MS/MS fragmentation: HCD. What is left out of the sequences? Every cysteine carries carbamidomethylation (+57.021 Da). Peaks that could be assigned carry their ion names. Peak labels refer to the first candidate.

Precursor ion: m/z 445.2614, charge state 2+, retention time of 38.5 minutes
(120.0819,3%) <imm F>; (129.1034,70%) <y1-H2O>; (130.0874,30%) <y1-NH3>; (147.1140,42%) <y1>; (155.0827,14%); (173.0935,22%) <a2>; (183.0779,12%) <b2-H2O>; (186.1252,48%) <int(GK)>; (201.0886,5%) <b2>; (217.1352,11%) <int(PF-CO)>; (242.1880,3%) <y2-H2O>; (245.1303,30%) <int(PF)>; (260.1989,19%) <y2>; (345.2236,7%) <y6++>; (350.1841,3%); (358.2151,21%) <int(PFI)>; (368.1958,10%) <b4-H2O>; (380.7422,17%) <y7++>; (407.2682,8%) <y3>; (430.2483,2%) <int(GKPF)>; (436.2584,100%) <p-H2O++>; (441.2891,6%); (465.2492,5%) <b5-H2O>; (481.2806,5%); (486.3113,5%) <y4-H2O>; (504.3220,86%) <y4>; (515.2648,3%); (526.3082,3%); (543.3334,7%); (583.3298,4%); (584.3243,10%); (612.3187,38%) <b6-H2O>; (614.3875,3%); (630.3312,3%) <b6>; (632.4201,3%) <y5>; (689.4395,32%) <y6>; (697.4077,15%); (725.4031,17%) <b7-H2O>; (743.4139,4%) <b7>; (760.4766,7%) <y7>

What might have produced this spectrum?
EAGKPFIK
Chance of being right: 0.99

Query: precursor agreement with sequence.
The theoretical m/z is 445.2607, which gives an error of +1.5 ppm.